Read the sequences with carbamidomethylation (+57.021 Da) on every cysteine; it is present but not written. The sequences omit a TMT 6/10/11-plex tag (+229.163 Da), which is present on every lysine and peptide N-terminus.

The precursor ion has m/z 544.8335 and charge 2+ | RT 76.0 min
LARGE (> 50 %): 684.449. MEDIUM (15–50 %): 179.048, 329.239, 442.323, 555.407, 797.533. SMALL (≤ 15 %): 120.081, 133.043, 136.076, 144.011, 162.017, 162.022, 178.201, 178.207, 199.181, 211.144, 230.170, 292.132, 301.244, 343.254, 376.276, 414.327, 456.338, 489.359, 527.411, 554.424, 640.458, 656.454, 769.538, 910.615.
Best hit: VLIEILC
Estimated probability: 99%
PTMs: only the fixed ones; Precursor error: +1.0 ppm; Share of listed intensity explained: 87%; Bonds covered: 6 of 6; Protein's organism: Mus musculus; Termini: one end was not made by the enzyme; Order not fixed by the main ion series: none
Ion assignments:
- y1, 179.05
- y2, 292.13
- b1, 329.24
- b2, 442.32
- b3, 555.41
- b4, 684.45
- b5, 797.53
- b6, 910.62
- a1, 301.24
- a2, 414.33
- a3, 527.41
- a4, 656.45
- a5, 769.54
- immonium C(cam), 133.04
- tag ion, 230.17

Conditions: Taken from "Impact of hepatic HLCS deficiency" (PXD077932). organism=Mus musculus. Sample details: run type: fraction series; material: liver; genotype: Hlcs floxed; time: 24 h fasted; tmt mix: eGFP-injected control and iCre-injected Hlcs liver knockout; fraction: 11. Proteins were subjected to digestion with trypsin. Spectra were acquired by HCD fragmentation; the instrument was Orbitrap Fusion Lumos.